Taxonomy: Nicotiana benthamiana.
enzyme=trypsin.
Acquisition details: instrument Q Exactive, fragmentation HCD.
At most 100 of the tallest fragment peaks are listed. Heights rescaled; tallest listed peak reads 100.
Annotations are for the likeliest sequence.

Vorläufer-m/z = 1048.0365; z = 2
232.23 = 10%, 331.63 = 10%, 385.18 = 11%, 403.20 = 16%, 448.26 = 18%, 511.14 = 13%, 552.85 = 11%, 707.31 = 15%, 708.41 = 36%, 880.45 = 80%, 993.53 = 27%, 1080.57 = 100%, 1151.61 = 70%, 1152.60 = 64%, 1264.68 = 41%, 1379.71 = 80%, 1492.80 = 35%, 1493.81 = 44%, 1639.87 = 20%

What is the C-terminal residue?
R (arginine).

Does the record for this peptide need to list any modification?
No modification to report.

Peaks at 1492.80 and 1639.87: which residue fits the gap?
Observed 147.07, residue mass 147.07, matched to phenylalanine (F).

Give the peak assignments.
448.26 = y4; 708.41 = y6; 880.45 = y8; 993.53 = y9; 1080.57 = y10; 1151.61 = y11; 1264.68 = y12; 1379.71 = y13; 1492.80 = y14; 1639.87 = y15; 1493.81 = y14 iso1

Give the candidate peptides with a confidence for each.
ATGPEFLDLASIGDLFSVSR
Assignment confidence: confident, 99%

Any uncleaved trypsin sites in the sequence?
There are none.

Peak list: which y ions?
y4, y6, y8, y9, y10, y11, y12, y13, y14 and y15.

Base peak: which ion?
The signal at m/z 1080.57 corresponds to y10, namely the last 10 residues (SIGDLFSVSR), charge 1+.

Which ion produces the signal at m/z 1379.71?
m/z 1379.71 is identified as y13, representing the last 13 residues (DLASIGDLFSVSR), charge 1+.